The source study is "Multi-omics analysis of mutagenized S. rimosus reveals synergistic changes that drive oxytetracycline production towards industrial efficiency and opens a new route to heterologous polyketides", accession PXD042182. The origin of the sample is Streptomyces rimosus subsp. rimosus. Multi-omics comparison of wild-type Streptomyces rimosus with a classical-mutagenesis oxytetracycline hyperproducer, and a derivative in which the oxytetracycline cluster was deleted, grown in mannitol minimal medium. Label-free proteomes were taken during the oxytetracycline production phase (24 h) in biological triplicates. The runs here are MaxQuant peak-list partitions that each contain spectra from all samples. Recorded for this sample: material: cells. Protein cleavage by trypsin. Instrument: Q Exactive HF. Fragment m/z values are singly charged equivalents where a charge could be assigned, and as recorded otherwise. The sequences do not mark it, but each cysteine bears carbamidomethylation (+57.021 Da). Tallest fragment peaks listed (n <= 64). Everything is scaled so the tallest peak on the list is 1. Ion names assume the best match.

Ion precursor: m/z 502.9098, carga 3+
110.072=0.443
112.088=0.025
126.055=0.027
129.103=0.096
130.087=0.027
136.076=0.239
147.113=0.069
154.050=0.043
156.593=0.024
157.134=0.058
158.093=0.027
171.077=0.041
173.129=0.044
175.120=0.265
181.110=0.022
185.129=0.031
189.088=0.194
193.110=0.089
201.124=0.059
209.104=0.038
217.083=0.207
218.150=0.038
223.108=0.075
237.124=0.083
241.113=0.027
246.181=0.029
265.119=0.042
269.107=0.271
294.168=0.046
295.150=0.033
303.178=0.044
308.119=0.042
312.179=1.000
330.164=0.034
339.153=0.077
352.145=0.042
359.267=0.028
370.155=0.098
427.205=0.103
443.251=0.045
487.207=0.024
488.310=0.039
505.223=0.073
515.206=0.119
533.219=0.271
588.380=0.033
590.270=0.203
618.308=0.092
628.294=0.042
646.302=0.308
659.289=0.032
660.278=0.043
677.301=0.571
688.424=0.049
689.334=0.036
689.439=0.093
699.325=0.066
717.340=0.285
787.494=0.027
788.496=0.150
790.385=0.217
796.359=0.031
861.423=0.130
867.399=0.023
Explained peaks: 110.072 is immonium H; 112.088 is immonium R-NH3; 136.076 is immonium Y; 156.593 is y2++; 157.134 is int LA-CO; 158.093 is y1-NH3; 173.129 is int LS-CO; 175.120 is y1; 185.129 is int LA; 201.124 is int LS; 237.124 is int TY-CO; 241.113 is a2; 265.119 is int TY; 269.107 is b2; 294.168 is y2-H2O; 295.150 is y2-NH3; 312.179 is y2; 339.153 is y5++; 352.145 is b3-H2O; 370.155 is b3; 427.205 is y3; 505.223 is a4; 515.206 is b4-H2O; 533.219 is b4; 590.270 is y4; 618.308 is a5; 628.294 is b5-H2O; 646.302 is b5; 659.289 is y5-H2O; 660.278 is y5-NH3; 677.301 is y5; 699.325 is b6-H2O; 717.340 is b6; 790.385 is y6; 861.423 is y7
Proposed peptide: HMTYLALSYDHR
Confidence: 99%
Mods: none
Formula: C67H99N19O19S
Calculated mass: 1505.7085 Da
Precursor mass error: -0.6 ppm
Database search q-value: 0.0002
Taxon: Streptomyces rimosus
Precursor neutral mass: 1505.708 Da
Stretches of unproven order: H1-M2